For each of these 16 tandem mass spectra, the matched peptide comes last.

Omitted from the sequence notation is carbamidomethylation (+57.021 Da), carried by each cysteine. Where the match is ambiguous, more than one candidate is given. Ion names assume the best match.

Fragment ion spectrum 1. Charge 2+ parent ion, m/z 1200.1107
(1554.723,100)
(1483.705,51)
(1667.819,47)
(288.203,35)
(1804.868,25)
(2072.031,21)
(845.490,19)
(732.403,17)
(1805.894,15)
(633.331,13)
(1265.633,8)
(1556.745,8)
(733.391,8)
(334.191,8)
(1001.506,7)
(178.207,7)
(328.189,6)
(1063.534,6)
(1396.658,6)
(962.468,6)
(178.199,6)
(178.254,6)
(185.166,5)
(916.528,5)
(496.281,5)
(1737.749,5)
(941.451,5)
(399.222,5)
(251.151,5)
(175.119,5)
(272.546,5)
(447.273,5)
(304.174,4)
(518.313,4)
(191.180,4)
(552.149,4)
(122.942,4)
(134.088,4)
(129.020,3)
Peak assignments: 175.119: y1 | 185.166: a2 | 251.151: int HL | 288.203: y2 | 328.189: b3 | 399.222: b4 | 447.273: int PVHL | 496.281: b5 | 633.331: y5 | 732.403: b7 | 845.490: b8 | 916.528: b9 | 962.468: y8 | 1063.534: y9 | 1265.633: y11 | 1396.658: y12 | 1483.705: y13 | 1554.723: y14 | 1667.819: y15 | 1804.868: y16 | 2072.031: y19
Sequence: VLDAPVHLASMTTTVTETEDLR [99%]
Precursor error: +0.8 ppm
Source protein: ATP-binding cassette sub-family F member 3 (LOC113504503, A0A7E5WR56)
Protein positions: 84-105
Organism: Trichoplusia ni

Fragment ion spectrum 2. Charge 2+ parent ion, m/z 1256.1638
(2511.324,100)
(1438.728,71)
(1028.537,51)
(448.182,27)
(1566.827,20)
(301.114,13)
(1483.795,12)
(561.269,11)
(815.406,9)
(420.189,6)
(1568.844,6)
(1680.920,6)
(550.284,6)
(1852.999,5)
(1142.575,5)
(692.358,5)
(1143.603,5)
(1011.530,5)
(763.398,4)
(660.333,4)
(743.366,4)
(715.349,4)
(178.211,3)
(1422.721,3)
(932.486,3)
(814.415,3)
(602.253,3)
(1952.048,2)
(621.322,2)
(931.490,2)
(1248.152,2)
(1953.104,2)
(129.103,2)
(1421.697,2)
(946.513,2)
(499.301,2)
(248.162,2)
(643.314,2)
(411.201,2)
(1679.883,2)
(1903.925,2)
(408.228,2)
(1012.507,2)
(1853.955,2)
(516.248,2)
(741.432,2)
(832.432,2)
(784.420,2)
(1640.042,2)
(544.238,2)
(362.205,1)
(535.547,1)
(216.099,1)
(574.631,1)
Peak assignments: 129.103: y1-H2O | 216.099: int TN | 248.162: y2 | 301.114: b3 | 362.205: y3 | 408.228: int PPAAA | 411.201: int PAQN | 420.189: a4 | 448.182: b4 | 544.238: b5-NH3 | 550.284: y5 | 561.269: b5 | 621.322: y6 | 643.314: b6-NH3 | 660.333: b6 | 692.358: y7 | 743.366: b7-H2O | 763.398: y8 | 814.415: b8-H2O | 815.406: b8-NH3 | 832.432: b8 | 931.490: y10 | 932.486: y10 M+1 | 1011.530: y11-NH3 | 1028.537: y11 | 1142.575: y12 | 1421.697: y15-NH3 | 1438.728: y15 | 1483.795: b14 | 1566.827: y16 | 1679.883: y17 | 2511.324: prec
Sequence: DANFIVTAIKPAQNPPAAAASTNTK [99%]
Precursor error: +0.1 ppm
Source protein: Ice-structuring glycoprotein-like isoform X1 (LOC113507722, A0A7E5WZZ1)
Protein positions: 101-125
Organism: Trichoplusia ni

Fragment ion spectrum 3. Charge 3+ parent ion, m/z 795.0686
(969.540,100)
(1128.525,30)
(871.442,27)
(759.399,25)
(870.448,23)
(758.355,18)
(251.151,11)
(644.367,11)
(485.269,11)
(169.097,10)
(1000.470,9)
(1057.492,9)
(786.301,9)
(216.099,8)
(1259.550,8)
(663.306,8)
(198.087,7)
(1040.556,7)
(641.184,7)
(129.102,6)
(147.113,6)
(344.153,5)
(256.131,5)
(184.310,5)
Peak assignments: 129.102: y1-H2O | 147.113: y1 | 169.097: int AP | 198.087: int NT-H2O | 216.099: int NT | 251.151: b2 | 344.153: int GANT | 485.269: y10 2+ | 644.367: y7 | 663.306: b13-H2O 2+ | 758.355: b7 | 759.399: y8 | 871.442: b8 | 969.540: y10 | 1000.470: b9 | 1040.556: y11 | 1057.492: b10 | 1128.525: b11
Sequence: HLSFGTDIEGANTAPLDGVNGVAK [90%]
Precursor error: +1.0 ppm
Source protein: Endoplasmic reticulum-Golgi intermediate compartment protein 3 (LOC113501558, A0A7E5WD15)
Protein positions: 249-272
Organism: Trichoplusia ni

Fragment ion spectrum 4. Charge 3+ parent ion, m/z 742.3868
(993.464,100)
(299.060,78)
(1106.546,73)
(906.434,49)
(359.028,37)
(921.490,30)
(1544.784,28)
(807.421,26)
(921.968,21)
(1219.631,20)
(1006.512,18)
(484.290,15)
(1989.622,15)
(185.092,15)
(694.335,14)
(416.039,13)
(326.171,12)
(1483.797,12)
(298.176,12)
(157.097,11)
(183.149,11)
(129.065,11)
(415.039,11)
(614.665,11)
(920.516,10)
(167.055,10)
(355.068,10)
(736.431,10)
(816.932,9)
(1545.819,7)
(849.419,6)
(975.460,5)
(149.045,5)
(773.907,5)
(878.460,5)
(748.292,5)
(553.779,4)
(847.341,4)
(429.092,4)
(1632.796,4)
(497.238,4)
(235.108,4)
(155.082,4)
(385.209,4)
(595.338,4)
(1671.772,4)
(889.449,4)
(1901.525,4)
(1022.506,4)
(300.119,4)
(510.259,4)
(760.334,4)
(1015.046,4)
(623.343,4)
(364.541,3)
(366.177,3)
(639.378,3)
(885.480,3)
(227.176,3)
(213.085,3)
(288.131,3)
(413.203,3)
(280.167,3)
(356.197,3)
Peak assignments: 129.065: b2 | 157.097: int PS-CO | 185.092: int PS | 227.176: int II | 280.167: int SPI-H2O | 298.176: int SPI | 300.119: int SPD | 326.171: int PDI | 366.177: b5-H2O | 385.209: int SPIS | 413.203: int ISPD | 484.290: y4 | 497.238: y9 2+ | 510.259: int PISPD | 553.779: y10 2+ | 623.343: int PISPDI | 807.421: y15-H2O 2+ | 849.419: y7 | 906.434: y8 | 921.490: y17 2+ | 975.460: y9-H2O | 993.464: y9 | 1006.512: b11 | 1106.546: y10 | 1219.631: y11 | 1544.784: y14
Sequence: AGAPSPISPDIILSGSYDHTVK [90%]
Precursor error: +0.5 ppm
Source protein: U3 small nucleolar RNA-associated protein 15 homolog (LOC113503517, A0A7E5WMH5)
Protein positions: 173-194
Organism: Trichoplusia ni

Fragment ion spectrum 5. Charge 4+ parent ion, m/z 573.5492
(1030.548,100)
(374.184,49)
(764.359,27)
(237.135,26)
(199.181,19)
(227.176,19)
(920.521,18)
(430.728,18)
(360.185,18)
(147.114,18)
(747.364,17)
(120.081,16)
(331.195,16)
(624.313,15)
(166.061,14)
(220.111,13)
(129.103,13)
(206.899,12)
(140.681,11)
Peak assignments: 120.081: imm F | 129.103: y1-H2O | 147.114: y1 | 199.181: int LI-CO | 227.176: int LI | 237.135: b2 | 374.184: b6 2+ | 430.728: b7 2+ | 747.364: b6 | 764.359: y6 | 1030.548: b9
Sequence: VHFEPHLIGPVSTLEEMDIK [90%]
Precursor error: +0.4 ppm

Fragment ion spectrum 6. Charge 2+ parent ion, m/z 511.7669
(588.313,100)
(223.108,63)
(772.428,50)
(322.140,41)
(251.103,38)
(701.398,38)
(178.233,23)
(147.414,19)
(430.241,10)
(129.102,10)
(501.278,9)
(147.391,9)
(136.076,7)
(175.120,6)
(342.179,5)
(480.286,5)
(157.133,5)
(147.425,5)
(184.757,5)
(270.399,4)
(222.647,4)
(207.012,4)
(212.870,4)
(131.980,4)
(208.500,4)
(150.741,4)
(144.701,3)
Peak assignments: 136.076: imm Y | 175.120: y1 | 223.108: a2 | 251.103: b2 | 322.140: b3 | 342.179: y3-NH3 | 430.241: y4 | 501.278: y5 | 588.313: y6 | 701.398: y7 | 772.428: y8
Sequence: SYAISAAPSR [99%]
Precursor error: -0.0 ppm

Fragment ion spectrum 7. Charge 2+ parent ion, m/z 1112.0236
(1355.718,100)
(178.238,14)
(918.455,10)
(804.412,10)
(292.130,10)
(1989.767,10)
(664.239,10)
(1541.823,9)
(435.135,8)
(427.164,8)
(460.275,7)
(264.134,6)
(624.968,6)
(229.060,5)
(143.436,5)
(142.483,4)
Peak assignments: 264.134: a2 | 292.130: b2 | 435.135: b3-NH3 | 460.275: y4 | 664.239: b5-H2O | 804.412: y7 | 918.455: y8 | 1355.718: y12
Sequence: QYCTEWPNLLNSQEAIEK [90%]
Precursor error: +0.6 ppm
Source protein: 28S ribosomal protein S35, mitochondrial (LOC113508990, A0A7E5X5V2)
Protein positions: 140-157
Organism: Trichoplusia ni

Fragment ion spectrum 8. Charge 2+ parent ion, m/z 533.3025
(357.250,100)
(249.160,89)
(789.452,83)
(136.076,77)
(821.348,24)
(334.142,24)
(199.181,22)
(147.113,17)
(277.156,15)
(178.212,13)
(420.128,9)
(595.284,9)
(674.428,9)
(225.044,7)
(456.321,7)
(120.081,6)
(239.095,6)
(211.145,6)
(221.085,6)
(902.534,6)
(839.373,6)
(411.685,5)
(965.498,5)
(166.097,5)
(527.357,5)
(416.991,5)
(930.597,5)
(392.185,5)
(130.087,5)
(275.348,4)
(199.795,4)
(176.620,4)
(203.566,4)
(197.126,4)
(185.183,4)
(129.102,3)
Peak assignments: 120.081: imm F | 129.102: y1-H2O | 130.087: y1-NH3 | 136.076: imm Y | 147.113: y1 | 211.145: int PI | 249.160: a2 | 277.156: b2 | 334.142: int DFA | 357.250: y3 | 392.185: b3 | 456.321: y4 | 527.357: y5 | 674.428: y6 | 789.452: y7 | 902.534: y8
Sequence: YIDFAVPIK [99%]
Precursor error: -0.2 ppm
Source protein: Zinc finger protein 90-like (LOC113496687, A0A7E5VTX3)
Protein positions: 100-108
Organism: Trichoplusia ni

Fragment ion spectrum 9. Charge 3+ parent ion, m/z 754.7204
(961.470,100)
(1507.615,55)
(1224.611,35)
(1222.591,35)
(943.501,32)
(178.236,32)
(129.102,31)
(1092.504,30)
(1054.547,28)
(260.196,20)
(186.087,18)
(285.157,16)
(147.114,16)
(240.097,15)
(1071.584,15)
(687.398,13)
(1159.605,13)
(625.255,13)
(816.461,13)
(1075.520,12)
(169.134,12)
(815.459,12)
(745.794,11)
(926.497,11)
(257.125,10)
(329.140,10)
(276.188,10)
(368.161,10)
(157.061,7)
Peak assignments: 129.102: y1-H2O | 147.114: y1 | 260.196: y2 | 687.398: y6 | 815.459: y7 | 816.461: y7 M+1 | 926.497: y8-NH3 | 961.470: b8 | 1054.547: y9-NH3 | 1071.584: y9 | 1092.504: b9
Sequence: VKIEEM[Oxidation]NTMVQQQQEAVIK [85%]
Precursor error: -0.1 ppm
Source protein: V-type proton ATPase subunit G (LOC113493730, A0A7E5VH41)
Protein positions: 79-97
Organism: Trichoplusia ni

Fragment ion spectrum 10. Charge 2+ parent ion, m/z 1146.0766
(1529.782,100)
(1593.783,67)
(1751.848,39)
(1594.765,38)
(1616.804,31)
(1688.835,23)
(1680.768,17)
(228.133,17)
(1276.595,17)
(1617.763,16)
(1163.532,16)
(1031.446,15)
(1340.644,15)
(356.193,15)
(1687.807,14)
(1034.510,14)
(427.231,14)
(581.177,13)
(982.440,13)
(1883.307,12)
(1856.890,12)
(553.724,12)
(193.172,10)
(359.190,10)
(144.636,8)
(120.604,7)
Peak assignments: 228.133: b2 | 356.193: b3 | 427.231: b4 | 1034.510: y11-CH4SO | 1340.644: y13 | 1529.782: y16-CH4SO | 1593.783: y16 | 1616.804: y17-CH4SO | 1680.768: y17 | 1751.848: y18
Sequence: VQQALASPGVLEQFM[Oxidation]GGGAATSR [90%]
Precursor error: +0.5 ppm
Source protein: Glutathione synthetase (LOC113494305, A0A7E5VJC9)
Protein positions: 323-345
Organism: Trichoplusia ni

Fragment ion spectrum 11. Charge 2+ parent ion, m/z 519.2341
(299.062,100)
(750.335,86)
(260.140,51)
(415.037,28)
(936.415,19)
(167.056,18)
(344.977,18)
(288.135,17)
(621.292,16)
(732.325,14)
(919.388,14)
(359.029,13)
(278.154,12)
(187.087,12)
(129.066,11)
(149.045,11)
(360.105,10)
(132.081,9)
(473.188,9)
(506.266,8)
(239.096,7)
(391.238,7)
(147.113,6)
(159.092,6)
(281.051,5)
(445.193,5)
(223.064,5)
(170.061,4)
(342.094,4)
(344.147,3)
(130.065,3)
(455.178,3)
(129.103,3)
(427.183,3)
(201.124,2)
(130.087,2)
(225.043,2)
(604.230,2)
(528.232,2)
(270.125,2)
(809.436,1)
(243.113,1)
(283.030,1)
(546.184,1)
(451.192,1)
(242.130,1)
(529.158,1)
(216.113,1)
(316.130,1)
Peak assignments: 129.103: y1-H2O | 130.087: y1-NH3 | 147.113: y1 | 159.092: imm W | 260.140: a2 | 270.125: b2-H2O | 278.154: y2 | 288.135: b2 | 316.130: int WE | 342.094: int EDD-H2O | 344.147: int DDL | 360.105: int EDD | 391.238: y3 | 473.188: int EDDL | 506.266: y4 | 546.184: int WEDD | 621.292: y5 | 732.325: y6-H2O | 750.335: y6 | 919.388: y7-NH3 | 936.415: y7
Sequence: TWEDDLMK [99%]
Precursor error: +0.1 ppm
Source protein: Ubiquitin carboxyl-terminal hydrolase 7 (LOC113492018, A0A7E5V9X9)
Protein positions: 37-44
Organism: Trichoplusia ni

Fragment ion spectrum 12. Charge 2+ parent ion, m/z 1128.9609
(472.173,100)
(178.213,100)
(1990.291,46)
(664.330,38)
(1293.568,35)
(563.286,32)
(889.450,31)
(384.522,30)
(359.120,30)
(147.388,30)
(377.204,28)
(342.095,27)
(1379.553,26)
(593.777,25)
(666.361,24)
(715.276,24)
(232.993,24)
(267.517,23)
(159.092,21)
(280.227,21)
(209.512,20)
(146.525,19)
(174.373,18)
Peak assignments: 159.092: imm W | 359.120: int END | 377.204: y3 | 472.173: b4 | 563.286: y4 | 664.330: y5 | 715.276: b6 | 889.450: y8
Sequence: [Acetyl]-AENDWGYSCENGPATWTEK [90%]
Precursor error: +0.3 ppm
Source protein: Carbonic anhydrase (LOC113497024, A0A7E5VVF0)
Protein positions: 2-20
Organism: Trichoplusia ni

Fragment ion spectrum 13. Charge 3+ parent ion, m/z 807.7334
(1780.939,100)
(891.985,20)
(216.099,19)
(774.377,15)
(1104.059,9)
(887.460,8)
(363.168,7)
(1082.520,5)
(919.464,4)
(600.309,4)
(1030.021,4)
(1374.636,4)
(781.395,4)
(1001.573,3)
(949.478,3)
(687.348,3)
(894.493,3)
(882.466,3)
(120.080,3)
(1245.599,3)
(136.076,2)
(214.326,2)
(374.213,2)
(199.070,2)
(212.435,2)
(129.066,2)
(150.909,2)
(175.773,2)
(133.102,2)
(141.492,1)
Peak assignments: 120.080: imm F | 129.066: int AG | 136.076: imm Y | 199.070: b2-NH3 | 216.099: b2 | 363.168: b3 | 374.213: y4 | 600.309: y6 | 687.348: y7 | 774.377: y8 | 882.466: y17-NH3 2+ | 887.460: y9 | 1030.021: y19 2+ | 1780.939: y17
Sequence: TNFYDPGLREPMIISSPEAGAR [90%]
Precursor error: -0.4 ppm
Source protein: N-sulphoglucosamine sulphohydrolase isoform X1 (LOC113508096, A0A7E5X133)
Protein positions: 292-313
Organism: Trichoplusia ni

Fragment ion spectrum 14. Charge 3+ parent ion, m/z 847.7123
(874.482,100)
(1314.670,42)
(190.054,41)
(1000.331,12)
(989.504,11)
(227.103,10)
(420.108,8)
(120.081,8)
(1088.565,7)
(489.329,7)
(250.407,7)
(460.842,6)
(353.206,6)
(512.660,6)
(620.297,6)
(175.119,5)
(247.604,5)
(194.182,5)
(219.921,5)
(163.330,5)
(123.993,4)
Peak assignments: 120.081: imm F | 175.119: y1 | 190.054: b1 | 227.103: int PE | 420.108: b3 | 874.482: y8 | 989.504: y9 | 1000.331: b8 | 1088.565: y10 | 1314.670: y12
Sequence: [Acetyl]-M[Oxidation]DDFGDNFVQPEVDPAAEFLAR [90%]
Precursor error: -0.6 ppm

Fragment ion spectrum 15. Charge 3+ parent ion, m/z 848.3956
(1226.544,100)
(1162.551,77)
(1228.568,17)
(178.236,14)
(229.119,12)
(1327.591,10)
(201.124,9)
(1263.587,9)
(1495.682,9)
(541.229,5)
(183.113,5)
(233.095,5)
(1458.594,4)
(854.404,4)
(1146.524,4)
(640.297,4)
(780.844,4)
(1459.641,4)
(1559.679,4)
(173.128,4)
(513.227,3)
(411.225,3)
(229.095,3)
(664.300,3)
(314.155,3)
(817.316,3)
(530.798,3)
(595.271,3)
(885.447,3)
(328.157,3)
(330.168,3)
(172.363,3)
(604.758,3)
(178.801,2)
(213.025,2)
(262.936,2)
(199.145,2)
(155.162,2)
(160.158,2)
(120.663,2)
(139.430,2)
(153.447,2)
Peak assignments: 173.128: a2 | 183.113: b2-H2O | 199.145: int VV | 201.124: b2 | 229.095: int NN | 229.119: int VE | 233.095: int TM | 330.168: b3 | 541.229: b5-NH3 | 640.297: b6-NH3 | 664.300: y11 2+ | 854.404: y6 | 1162.551: y10-CH4SO | 1226.544: y10 | 1263.587: y11-CH4SO | 1327.591: y11 | 1495.682: y13-CH4SO | 1559.679: y13
Sequence: LSENNVEVVTMTPGSMFHM[Oxidation]FTR [85%]; alternatively LSENNVEVVTMTPGSM[Oxidation]FHMFTR [5%]
Localization is not certain.
Precursor error: -0.2 ppm

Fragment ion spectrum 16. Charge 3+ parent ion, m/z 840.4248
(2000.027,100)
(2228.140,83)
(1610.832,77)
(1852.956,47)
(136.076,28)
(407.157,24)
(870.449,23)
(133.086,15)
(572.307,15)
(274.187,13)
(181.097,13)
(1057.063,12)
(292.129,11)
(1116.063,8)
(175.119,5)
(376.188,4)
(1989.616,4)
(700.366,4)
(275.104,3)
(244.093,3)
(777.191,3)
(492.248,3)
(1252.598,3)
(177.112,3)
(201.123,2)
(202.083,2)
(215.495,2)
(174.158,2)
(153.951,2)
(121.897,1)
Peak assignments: 136.076: imm Y | 175.119: y1 | 244.093: int QD | 274.187: y2 | 275.104: b2-NH3 | 292.129: b2 | 376.188: int DIF | 407.157: b3 | 700.366: y6 | 870.449: y15 2+ | 1057.063: y18 2+ | 1610.832: y14 | 1852.956: y16 | 2000.027: y17 | 2228.140: y19
Sequence: YQDIFLEPMLNGLREPEAEVR [90%]
Precursor error: -0.0 ppm

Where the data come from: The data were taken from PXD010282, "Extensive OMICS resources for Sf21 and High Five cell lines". Species listed for the study: Spodoptera frugiperda and Trichoplusia ni. The proteins were cleaved with trypsin. These are deconvoluted peaks, so an ion of higher charge, the precursor included, can appear at its 1+ m/z.